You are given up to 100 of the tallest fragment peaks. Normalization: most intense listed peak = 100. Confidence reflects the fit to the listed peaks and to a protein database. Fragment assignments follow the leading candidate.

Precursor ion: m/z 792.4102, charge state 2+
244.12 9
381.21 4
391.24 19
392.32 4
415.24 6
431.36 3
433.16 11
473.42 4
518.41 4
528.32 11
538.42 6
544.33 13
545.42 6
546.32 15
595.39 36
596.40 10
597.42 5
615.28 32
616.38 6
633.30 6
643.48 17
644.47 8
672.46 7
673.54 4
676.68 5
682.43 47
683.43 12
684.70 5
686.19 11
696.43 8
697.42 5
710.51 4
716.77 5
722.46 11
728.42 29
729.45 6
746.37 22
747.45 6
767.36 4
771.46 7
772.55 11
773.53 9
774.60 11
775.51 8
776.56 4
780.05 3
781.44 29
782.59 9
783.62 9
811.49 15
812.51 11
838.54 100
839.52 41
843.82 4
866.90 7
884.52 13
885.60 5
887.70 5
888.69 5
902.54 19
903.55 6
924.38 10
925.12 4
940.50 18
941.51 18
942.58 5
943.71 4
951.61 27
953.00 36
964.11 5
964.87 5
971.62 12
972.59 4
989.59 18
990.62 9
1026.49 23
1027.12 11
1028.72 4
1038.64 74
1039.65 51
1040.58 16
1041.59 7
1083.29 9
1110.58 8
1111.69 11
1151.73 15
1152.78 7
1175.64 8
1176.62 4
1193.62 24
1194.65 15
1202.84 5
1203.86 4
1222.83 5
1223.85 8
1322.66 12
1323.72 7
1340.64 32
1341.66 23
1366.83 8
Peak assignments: 244.12 is y2; 538.42 is y4; 595.39 is y5; 682.43 is y6; 781.44 is y7; 838.54 is y8; 951.61 is y9; 1038.64 is y10; 1151.73 is y11; 1222.83 is y12; 433.16 is b4; 546.32 is b5; 633.30 is b6; 746.37 is b7; 902.54 is b9; 989.59 is b10; 1193.62 is b12; 1340.64 is b13; 415.24 is b4-H2O; 528.32 is b5-H2O; 615.28 is b6-H2O; 728.42 is b7-H2O; 884.52 is b9-H2O; 971.62 is b10-H2O; 1028.72 is b11-H2O; 1175.64 is b12-H2O; 1322.66 is b13-H2O; 518.41 is a5; 391.24 is y3 or y7++; 596.40 is y5 iso1; 683.43 is y6 iso1; 729.45 is b7-H2O iso1; 747.45 is b7 iso1; 782.59 is y7 iso1; 839.52 is y8 iso1; 885.60 is b9-H2O iso1; 903.55 is b9 iso1; 972.59 is b10-H2O iso1; 990.62 is b10 iso1; 1039.65 is y10 iso1; 1152.78 is y11 iso1; 1176.62 is b12-H2O iso1; 1194.65 is b12 iso1; 1323.72 is b13-H2O iso1; 1341.66 is b13 iso1
Call: MTEAISLGVSGFFPK (prob. 0.99)
Theoretical neutral mass: 1582.8065 Da
Precursor error: -0.4 ppm
Explained intensity: 65%

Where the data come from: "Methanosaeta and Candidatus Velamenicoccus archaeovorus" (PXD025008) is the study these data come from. Experimental condition: run type: fraction series; organism: Methanosaeta and Candidatus Velamenicoccus archaeovorus (enrichment culture); material: cells; medium: methanogenic medium with limonene as carbon source; fraction: gel slice 10. Digest: trypsin. Mass spectrometer LTQ Orbitrap Velos, fragmentation CID. Fragment masses are of low resolution, good to about 0.5 m/z.